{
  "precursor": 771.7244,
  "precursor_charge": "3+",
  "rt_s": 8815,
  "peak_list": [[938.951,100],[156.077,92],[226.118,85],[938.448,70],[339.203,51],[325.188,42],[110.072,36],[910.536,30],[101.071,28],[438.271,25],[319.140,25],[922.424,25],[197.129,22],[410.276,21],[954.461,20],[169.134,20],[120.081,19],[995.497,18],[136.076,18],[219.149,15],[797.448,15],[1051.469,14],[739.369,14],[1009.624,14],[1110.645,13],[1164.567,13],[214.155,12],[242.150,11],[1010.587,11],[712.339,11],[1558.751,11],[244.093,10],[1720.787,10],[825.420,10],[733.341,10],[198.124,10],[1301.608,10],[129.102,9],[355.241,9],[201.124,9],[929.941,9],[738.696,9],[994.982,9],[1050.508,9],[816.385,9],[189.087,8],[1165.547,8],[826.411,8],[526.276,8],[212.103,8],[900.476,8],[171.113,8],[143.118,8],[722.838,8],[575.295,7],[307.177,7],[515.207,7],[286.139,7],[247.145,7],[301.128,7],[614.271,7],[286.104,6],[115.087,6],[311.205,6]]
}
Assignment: VPQIPFGSSVHIEPYTELYH
Estimated confidence: 99%
Mods: none | Theoretical neutral mass: 2312.1477 Da | Precursor mass error: +1.6 ppm | Cleavages seen: 11 of 19 | Protein match: Nidogen-1 (NID1, P14543)
Fragment assignments: 938.951 [y16 2+ M+1], 156.077 [y1], 938.448 [y16 2+], 339.203 [int. PQI], 325.188 [b3], 110.072 [Imm-H], 101.071 [Imm-Q], 438.271 [b4], 319.140 [y2], 922.424 [y7], 197.129 [b2], 410.276 [a4], 169.134 [a2], 120.081 [Imm-F], 136.076 [Imm-Y], 1051.469 [y8], 1164.567 [y9], 1301.608 [y10], 738.696 [y19 3+], 994.982 [y17 2+], 1050.508 [y18-NH3 2+], 816.385 [y14 2+], 307.177 [b3-H2O], 301.128 [y2-H2O]

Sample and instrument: Organism of origin: Homo sapiens. Recorded for this sample: material: formalin-fixed paraffin-embedded tumor tissue; clinical group: diffuse large B-cell lymphoma; mixed: patient tumor and super-SILAC cell line standard; extract: tryptic peptides, strong anion exchange fractionation. The fragments were produced by HCD.